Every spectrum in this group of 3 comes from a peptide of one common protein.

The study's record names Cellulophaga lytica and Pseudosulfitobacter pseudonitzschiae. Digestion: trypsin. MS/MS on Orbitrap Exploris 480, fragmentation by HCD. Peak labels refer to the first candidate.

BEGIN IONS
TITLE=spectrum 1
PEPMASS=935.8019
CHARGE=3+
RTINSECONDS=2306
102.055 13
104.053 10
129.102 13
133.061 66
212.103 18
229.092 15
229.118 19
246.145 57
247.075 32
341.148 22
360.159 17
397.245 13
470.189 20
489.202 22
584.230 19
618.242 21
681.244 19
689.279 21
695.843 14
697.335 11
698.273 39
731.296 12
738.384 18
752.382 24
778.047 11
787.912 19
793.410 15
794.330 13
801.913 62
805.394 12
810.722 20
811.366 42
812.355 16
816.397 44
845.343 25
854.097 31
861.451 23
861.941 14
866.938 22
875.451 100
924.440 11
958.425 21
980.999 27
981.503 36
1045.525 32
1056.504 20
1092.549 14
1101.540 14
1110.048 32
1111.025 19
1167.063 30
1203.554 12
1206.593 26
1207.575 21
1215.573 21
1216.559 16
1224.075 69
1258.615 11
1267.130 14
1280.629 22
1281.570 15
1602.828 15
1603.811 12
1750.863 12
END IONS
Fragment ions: 133.061 (y1); 246.145 (y2); 1056.504 (y9); 1203.554 (y10); 247.075 (b2); 360.159 (b3); 489.202 (b4); 618.242 (b5); 689.279 (b6); 1092.549 (b9); 1206.593 (b10); 695.843 (b12 2+); 752.382 (b13 2+); 1602.828 (b14); 801.913 (b14 2+); 875.451 (b15 2+); 980.999 (b17 2+); 1045.525 (b18 2+); 1110.048 (b19 2+); 1167.063 (b20 2+); 1224.075 (b21 2+); 1280.629 (b22 2+); 229.118 (y2-NH3); 793.410 (b14-NH3 2+); 866.938 (b15-NH3 2+); 1101.540 (b19-NH3 2+); 1215.573 (b21-NH3 2+); 212.103 (internal NP); 229.092 (internal NN); 341.148 (internal PNE); 397.245 (internal PSLV); 470.189 (internal PNEE); 584.230 (internal PNEEN); 698.273 (internal PNEENN); 102.055 (Imm-E); 104.053 (Imm-M); 981.503 (b17 2+ isotope)
Sequence: MDIEEAKKFNPSLVFPNEENNLLN
ID confidence: very high

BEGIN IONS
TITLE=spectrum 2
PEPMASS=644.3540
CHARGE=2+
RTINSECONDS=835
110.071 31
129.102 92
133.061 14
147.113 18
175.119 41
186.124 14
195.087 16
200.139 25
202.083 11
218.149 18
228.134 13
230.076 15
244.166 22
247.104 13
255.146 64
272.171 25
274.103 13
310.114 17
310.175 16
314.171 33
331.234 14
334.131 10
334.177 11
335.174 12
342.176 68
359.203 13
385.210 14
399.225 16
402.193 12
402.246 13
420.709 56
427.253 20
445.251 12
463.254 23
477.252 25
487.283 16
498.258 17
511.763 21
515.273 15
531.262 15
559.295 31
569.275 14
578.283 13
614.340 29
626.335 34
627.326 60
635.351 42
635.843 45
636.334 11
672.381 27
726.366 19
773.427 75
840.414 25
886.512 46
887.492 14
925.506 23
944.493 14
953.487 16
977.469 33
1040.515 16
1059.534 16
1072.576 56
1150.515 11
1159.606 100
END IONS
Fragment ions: 175.119 (y1); 445.251 (y5); 559.295 (y6); 672.381 (y7); 773.427 (y8); 886.512 (y9); 1072.576 (y11); 1159.606 (y12); 402.193 (b4); 255.146 (b3-H2O); 498.258 (b5-NH3); 477.252 (b10-H2O 2+); 635.351 (precursor-H2O 2+); 635.843 (precursor-NH3 2+); 274.103 (internal SGE)
Sequence: KSGEITLNGAAAR
ID confidence: very high

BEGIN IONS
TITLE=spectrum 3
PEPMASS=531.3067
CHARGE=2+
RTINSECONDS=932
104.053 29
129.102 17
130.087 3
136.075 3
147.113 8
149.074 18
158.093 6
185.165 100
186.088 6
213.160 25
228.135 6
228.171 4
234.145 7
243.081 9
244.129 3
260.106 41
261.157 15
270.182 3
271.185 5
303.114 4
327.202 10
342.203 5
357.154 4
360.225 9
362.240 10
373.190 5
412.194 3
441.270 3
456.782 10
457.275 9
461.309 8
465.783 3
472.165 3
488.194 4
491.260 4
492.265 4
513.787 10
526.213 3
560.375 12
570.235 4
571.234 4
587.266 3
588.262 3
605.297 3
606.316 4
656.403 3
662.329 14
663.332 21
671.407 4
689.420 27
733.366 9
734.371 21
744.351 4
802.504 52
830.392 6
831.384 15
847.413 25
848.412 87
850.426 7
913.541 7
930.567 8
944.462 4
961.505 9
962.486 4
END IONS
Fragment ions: 147.113 (y1); 234.145 (y2); 362.240 (y3); 461.309 (y4); 560.375 (y5); 689.420 (y6); 802.504 (y7); 930.567 (y8); 465.783 (y8 2+); 260.106 (b2); 373.190 (b3); 129.102 (y1-H2O); 130.087 (y1-NH3); 671.407 (y6-H2O); 913.541 (y8-NH3); 456.782 (y8-H2O 2+); 457.275 (y8-NH3 2+); 243.081 (b2-NH3); 342.203 (internal IEV); 441.270 (internal IEVV); 104.053 (Imm-M)
Sequence: MQIEVVKSK
ID confidence: very high
Likely interfering peptide: VINAGNMVNK/2 at m/z 530.29, with 213.160 (b2); 261.157 (y2); 327.202 (b3); 360.225 (y3); 662.329 (y6); 733.366 (y7); 847.413 (y8)

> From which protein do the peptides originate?
Aspartate 1-decarboxylase (panD, F0RES6, Cellulophaga lytica).

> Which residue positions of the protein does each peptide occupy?
MQIEVVKSK (1-9), KSGEITLNGAAAR (65-77), MDIEEAKKFNPSLVFPNEENNLLN (93-116).

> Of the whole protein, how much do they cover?
46 of the 116 residues, or 40%.